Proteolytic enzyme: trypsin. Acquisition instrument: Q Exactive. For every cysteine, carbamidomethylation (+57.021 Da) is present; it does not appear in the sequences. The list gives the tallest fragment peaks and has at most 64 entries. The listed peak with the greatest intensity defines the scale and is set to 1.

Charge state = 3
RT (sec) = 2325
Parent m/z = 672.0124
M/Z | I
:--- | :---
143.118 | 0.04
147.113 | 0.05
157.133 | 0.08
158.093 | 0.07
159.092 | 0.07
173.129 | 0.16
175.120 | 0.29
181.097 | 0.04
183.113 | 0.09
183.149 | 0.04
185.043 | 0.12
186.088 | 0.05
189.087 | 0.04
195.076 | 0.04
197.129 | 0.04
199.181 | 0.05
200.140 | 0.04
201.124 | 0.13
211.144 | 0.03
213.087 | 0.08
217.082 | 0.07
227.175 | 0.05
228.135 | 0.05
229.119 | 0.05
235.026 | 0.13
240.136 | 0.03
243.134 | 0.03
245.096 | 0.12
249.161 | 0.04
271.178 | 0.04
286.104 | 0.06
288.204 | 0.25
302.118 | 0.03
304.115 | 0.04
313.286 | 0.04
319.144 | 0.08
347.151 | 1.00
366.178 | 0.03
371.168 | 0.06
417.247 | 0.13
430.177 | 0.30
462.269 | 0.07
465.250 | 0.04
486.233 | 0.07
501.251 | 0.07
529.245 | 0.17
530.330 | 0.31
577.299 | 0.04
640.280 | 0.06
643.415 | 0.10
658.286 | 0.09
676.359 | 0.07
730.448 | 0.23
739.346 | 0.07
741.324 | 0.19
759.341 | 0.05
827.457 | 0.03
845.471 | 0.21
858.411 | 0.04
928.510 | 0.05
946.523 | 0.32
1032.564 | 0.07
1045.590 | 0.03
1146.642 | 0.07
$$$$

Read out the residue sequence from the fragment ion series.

The neutral mass is 2013.015 Da for the 3+ precursor at m/z 672.0124.

Here is the y series, read from the C-terminus and starting from water plus a proton (19.018):
y1 175.120: +156.102 = R
y2 288.204: +113.084 = L/I
y3 417.247: +129.043 = E
y4 530.330: +113.083 = L/I
y5 643.415: +113.085 = L/I
y6 730.448: +87.033 = S
y7 845.471: +115.023 = D
y8 946.523: +101.052 = T
y9 1045.590: +99.067 = V
y10 1146.642: +101.052 = T
MH+ minus the last y ion: 867.38 = a stretch that the mass alone does not identify

b ladder, starting at 1.007 for a proton, read from the N-terminus:
b 640.280: +639.273 = a stretch that the mass alone does not identify
b 739.346: +99.066 = V

Joining the ladders at b 739.346 and y 1146.642: 129.04 = E

Together the steps give [639.273]VETVTDSLLELR, with each open stretch written as its mass. Leu and Ile weigh the same, so both are written L.

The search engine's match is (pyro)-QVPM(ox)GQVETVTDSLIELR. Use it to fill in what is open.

639.273 = (pyro)-QVPM(ox)GQ (calculated 639.269)
Calculated mass 2013.009 Da; observed 2013.015 Da.

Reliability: near certain, 99%
What each peak is: 175.120 -> y1; 288.204 -> y2; 417.247 -> y3; 530.330 -> y4; 643.415 -> y5; 730.448 -> y6; 845.471 -> y7; 946.523 -> y8; 1045.590 -> y9; 1146.642 -> y10; 640.280 -> b6; 739.346 -> b7; 158.093 -> y1-NH3; 271.178 -> y2-NH3; 827.457 -> y7-H2O; 928.510 -> y8-H2O; 465.250 -> y8-NH3²⁺; 183.113 -> a2; 286.104 -> int(TDS-H2O); 302.118 -> int(PM(ox)G); 304.115 -> int(TDS); 430.177 -> int(PM(ox)GQ); 529.245 -> int(PM(ox)GQV); 658.286 -> int(PM(ox)GQVE)